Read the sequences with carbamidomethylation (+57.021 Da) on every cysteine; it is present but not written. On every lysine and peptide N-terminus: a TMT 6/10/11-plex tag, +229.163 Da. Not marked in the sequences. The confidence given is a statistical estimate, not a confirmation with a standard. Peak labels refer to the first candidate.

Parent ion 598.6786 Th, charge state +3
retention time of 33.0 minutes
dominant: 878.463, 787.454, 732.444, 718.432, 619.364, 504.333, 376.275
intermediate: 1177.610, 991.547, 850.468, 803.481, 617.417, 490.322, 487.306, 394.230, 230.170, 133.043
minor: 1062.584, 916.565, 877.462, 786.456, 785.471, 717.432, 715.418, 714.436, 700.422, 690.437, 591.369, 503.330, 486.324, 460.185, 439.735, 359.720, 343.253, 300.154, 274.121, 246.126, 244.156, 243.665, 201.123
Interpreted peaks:
| m/z | ion |
|---|---|
| 376.275 | y1+ +K |
| 504.333 | y2+ +Q |
| 617.417 | y3+ +L |
| 732.444 | y4+ +D |
| 803.481 | y5+ +A |
| 916.565 | y6+ +L |
| 343.253 | b1+ +I |
| 490.322 | b2+ +F |
| 619.364 | b3+ +E |
| 718.432 | b4+ +V |
| 878.463 | b5+ +C |
| 991.547 | b6+ +L |
| 1062.584 | b7+ +A |
| 1177.610 | b8+ +D |
| 486.324 | y2-H2O+ |
| 487.306 | y2-NH3+ |
| 244.156 | y2-NH3++ |
| 714.436 | y4-H2O+ |
| 715.418 | y4-NH3+ |
| 785.471 | y5-H2O+ |
| 786.456 | y5-NH3+ |
| 700.422 | b4-H2O+ |
| 591.369 | a3+ |
| 690.437 | a4+ |
| 850.468 | a5+ |
| 246.126 | internal CL-CO |
| 274.121 | internal CL |
| 300.154 | internal LAD |
| 460.185 | internal CLAD |
| 133.043 | imm. C(cam) |
| 230.170 | whole tag |
What it could be: {"IFEVCLADLQK": "99%"}
Mods: only the fixed ones
Chemical formula: C76[13C]8H138N16[15N]2O22S
Calculated mass: 1793.0163 Da
Error: -1.3 ppm
Explained intensity: 88%
Cleavages seen: 10 of 10
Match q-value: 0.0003
Protein: Small ribosomal subunit protein eS1 (RPS1, G0S7T8)
Protein positions: 65-75
Taxon: Chaetomium thermophilum
Observed mass: 1793.014 Da

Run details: The sample under study is from Thermochaetoides thermophila. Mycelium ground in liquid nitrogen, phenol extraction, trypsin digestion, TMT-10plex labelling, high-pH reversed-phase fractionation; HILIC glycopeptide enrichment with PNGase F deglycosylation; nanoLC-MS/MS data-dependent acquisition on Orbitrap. Sample details: strain: CGMCC 3.17990; material: mycelium; medium: CCM medium; time: 3 days growth; temperature: 30, 50 and 55 °C mixed in one TMT set; fraction: 11. For digestion, trypsin was used. Instrument and fragmentation method: Q Exactive Plus, HCD.